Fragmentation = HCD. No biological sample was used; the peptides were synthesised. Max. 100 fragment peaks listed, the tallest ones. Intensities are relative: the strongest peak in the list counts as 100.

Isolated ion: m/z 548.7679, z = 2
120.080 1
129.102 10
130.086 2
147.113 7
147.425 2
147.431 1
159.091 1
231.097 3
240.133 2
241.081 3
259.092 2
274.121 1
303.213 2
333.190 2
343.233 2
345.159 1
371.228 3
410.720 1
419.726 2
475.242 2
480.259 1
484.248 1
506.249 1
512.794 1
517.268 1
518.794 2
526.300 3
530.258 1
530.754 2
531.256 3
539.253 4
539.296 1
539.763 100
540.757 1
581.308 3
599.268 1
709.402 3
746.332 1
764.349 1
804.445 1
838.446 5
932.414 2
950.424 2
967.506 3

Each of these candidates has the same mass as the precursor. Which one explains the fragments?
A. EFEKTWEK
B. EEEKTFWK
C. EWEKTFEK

The answer is B, EEEKTFWK. The b and y ion matches total 5 for A, 11 for B and 4 for C.

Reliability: 99%
Ion assignments: 120.080 -> immonium F | 129.102 -> y(1)-18 | 130.086 -> y(1)-17 | 147.113 -> y(1) | 159.091 -> immonium W | 231.097 -> a(2) | 241.081 -> b(2)-18 | 259.092 -> b(2) | 333.190 -> y(2) | 410.720 -> y(6)-18^2 | 419.726 -> y(6)^2 | 475.242 -> y(7)-18^2 | 480.259 -> y(3) | 484.248 -> y(7)^2 | 539.763 -> prec-18^2 | 581.308 -> y(4) | 599.268 -> b(5)-18 | 709.402 -> y(5) | 746.332 -> b(6)-18 | 764.349 -> b(6) | 838.446 -> y(6) | 932.414 -> b(7)-18 | 950.424 -> b(7)